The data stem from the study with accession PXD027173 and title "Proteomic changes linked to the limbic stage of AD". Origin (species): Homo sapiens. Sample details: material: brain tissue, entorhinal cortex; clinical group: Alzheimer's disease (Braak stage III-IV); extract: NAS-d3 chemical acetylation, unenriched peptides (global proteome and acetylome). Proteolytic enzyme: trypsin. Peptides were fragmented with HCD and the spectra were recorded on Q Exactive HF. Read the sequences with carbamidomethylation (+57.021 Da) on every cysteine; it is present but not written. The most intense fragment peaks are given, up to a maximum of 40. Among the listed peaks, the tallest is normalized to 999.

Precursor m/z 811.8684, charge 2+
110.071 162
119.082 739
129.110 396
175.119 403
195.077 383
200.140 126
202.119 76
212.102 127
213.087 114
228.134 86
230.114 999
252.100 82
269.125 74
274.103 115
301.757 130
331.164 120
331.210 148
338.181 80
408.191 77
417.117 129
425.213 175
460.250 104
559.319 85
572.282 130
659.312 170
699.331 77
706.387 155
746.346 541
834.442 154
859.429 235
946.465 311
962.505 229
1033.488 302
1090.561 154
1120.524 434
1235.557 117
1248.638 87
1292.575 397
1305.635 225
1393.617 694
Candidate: TQTGDSSSISSFSYR 99%
Modified residues: none
Elemental formula: C67H103N19O28
Explained intensity: 60%
Backbone bonds with an ion: 13 of 14
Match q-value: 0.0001
Organism: Homo sapiens
Measured neutral mass: 1621.722 Da
Identified fragments: y1 (175.119); y2 (338.181); y3 (425.213); y4 (572.282); y5 (659.312); y6 (746.346); y7 (859.429); y8 (946.465); y9 (1033.488); y10 (1120.524); y11 (1235.557); y12 (1292.575); y13 (1393.617); b2 (230.114); b3 (331.164); y3-NH3 (408.191); b2-H2O (212.102); b2-NH3 (213.087); a2 (202.119); TGD internal (274.103)